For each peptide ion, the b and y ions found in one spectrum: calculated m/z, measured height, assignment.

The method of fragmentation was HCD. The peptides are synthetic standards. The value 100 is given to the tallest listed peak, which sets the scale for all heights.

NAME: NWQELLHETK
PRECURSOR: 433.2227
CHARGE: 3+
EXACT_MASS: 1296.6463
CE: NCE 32
m/z	I(rel)	label
147.113	37	y1
248.160	67	y2
257.635	32	y4²⁺
301.130	13	b2
314.177	28	y5²⁺
370.719	12	y6²⁺
377.203	32	y3
429.188	4	b3
435.240	8	y7²⁺
499.269	6	y8²⁺
514.262	100	y4
558.231	5	b4
592.309	8	y9²⁺
627.346	53	y5
740.430	24	y6
869.473	23	y7
//

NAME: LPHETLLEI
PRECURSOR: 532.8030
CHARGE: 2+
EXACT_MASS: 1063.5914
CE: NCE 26
m/z	I(rel)	label
132.102	63	y1
211.144	1	b2
261.145	21	y2
346.192	4	b6²⁺
348.203	2	b3
374.229	4	y3
402.734	7	b7²⁺
467.256	25	b8²⁺
476.261	1	y8²⁺
477.246	4	b4
487.313	1	y4
578.293	13	b5
691.377	58	b6
804.461	79	b7
854.462	1	y7
933.504	100	b8
951.515	2	y8
//

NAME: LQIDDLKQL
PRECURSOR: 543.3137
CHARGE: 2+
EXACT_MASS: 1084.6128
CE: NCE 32
m/z	I(rel)	label
132.102	7	y1
242.150	100	b2
260.160	9	y2
355.234	3	b3
388.255	21	y3
470.261	2	b4
477.766	12	b8²⁺
486.772	2	y8²⁺
501.340	9	y4
616.366	7	y5
698.372	2	b6
731.393	19	y6
826.467	4	b7
844.477	36	y7
954.525	4	b8
972.536	4	y8
//

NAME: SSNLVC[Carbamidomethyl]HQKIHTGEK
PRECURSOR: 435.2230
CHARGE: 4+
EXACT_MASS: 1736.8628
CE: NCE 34
m/z	I(rel)	label
147.113	86	y1
175.071	42	b2
276.155	11	y2
286.145	18	y5²⁺
333.177	46	y3
413.208	28	y10³⁺
434.225	63	y4
446.231	24	y11³⁺
501.267	15	b5
539.294	62	y9²⁺
571.283	71	y5
619.309	100	y10²⁺
668.843	80	y11²⁺
684.367	30	y6
725.385	22	y12²⁺
812.462	27	y7
940.521	23	y8
1077.580	11	y9
//

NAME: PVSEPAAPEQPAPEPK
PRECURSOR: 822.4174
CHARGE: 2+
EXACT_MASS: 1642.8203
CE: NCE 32
m/z	I(rel)	label
147.113	3	y1
197.128	63	b2
244.166	47	y2
284.160	49	b3
373.208	1	y3
413.203	61	b4
470.261	38	y4
496.756	8	y9²⁺
510.256	7	b5
532.275	4	y10²⁺
541.298	4	y5
581.293	6	b6
616.320	22	y12²⁺
638.351	57	y6
652.330	16	b7
766.409	7	y7
878.425	2	b9
895.452	3	y8
992.505	85	y9
1006.484	4	b10
1063.542	21	y10
1103.537	1	b11
1134.579	11	y11
1174.574	2	b12
1231.632	100	y12
1360.674	6	y13
1400.669	2	b14
1447.706	29	y14
1546.775	2	y15
//

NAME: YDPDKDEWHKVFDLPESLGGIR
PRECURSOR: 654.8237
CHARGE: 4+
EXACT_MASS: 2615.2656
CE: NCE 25
m/z	I(rel)	label
175.119	3	y1
258.169	7	y5²⁺
279.098	21	b2
288.203	1	y2
301.685	5	y6²⁺
345.224	12	y3
402.246	100	y4
414.732	89	y8²⁺
471.274	4	y9²⁺
515.330	24	y5
559.251	3	b13³⁺
585.318	1	y15³⁺
596.946	12	b14³⁺
602.362	51	y6
629.297	17	b15³⁺
672.311	24	b16³⁺
701.322	23	b17³⁺
731.405	25	y7
734.299	1	b6
739.016	6	b18³⁺
758.023	2	b19³⁺
780.066	19	y20³⁺
818.408	2	y21³⁺
828.457	20	y8
838.373	8	b13²⁺
863.342	2	b7
894.915	64	b14²⁺
1007.963	8	b16²⁺
1051.479	11	b17²⁺
//

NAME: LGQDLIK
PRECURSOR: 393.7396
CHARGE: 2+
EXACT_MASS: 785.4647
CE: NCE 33
m/z	I(rel)	label
147.113	21	y1
171.113	15	b2
260.197	18	y2
299.171	4	b3
308.687	1	y5²⁺
337.198	1	y6²⁺
373.281	11	y3
414.198	32	b4
488.308	14	y4
527.282	8	b5
616.366	14	y5
673.388	100	y6
//

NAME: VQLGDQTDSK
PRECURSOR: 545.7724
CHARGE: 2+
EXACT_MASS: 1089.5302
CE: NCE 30
m/z	I(rel)	label
147.113	2	y1
228.134	73	b2
234.145	11	y2
289.643	1	y5²⁺
341.218	7	b3
349.172	4	y3
375.667	1	y7²⁺
398.240	1	b4
432.209	2	y8²⁺
450.219	6	y4
496.238	5	y9²⁺
513.267	1	b5
578.278	8	y5
641.325	1	b6
693.305	5	y6
750.326	47	y7
857.400	1	b8
863.411	100	y8
991.469	2	y9
//

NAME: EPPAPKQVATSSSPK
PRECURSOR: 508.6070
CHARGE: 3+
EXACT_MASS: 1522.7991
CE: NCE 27
m/z	I(rel)	label
147.113	1	y1
227.103	5	b2
244.166	13	y2
253.134	1	y5²⁺
303.658	5	y6²⁺
331.198	3	y3
339.177	2	y7²⁺
418.230	7	y4
505.262	25	y5
516.788	7	y10²⁺
565.314	76	y11²⁺
600.833	17	y12²⁺
606.309	83	y6
649.359	100	y13²⁺
677.346	45	y7
697.886	1	y14²⁺
776.415	14	y8
904.473	12	y9
1129.621	3	y11
//

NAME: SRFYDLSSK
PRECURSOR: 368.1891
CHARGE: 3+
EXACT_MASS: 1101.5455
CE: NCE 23
m/z	I(rel)	label
147.113	23	y1
161.092	5	y3²⁺
217.634	11	y4²⁺
234.145	25	y2
244.140	15	b2
321.177	80	y3
335.153	10	b5²⁺
391.209	45	b3
434.261	35	y4
549.288	35	y5
554.272	23	b4
669.299	100	b5
782.383	7	b6
//

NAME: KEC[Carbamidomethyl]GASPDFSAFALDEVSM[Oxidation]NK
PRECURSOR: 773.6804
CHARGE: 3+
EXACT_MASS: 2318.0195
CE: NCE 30
m/z	I(rel)	label
131.081	3	y2²⁺
147.113	18	y1
258.145	3	b2
261.156	33	y2
408.191	37	y3
423.177	5	b8²⁺
476.226	6	y8²⁺
495.223	100	y4
496.711	8	b9²⁺
540.227	20	b10²⁺
546.234	31	b5
575.745	30	b11²⁺
585.279	6	y10²⁺
594.292	47	y5
633.266	46	b6
649.280	15	b12²⁺
684.798	12	b13²⁺
723.334	34	y6
730.319	4	b7
838.361	99	y7
845.346	45	b8
951.433	73	y18²⁺
951.445	73	y8
992.414	13	b9
1022.482	48	y9
1079.446	14	b10
1150.483	60	b11
1169.551	26	y10
1297.552	9	b12
1368.589	12	b13
//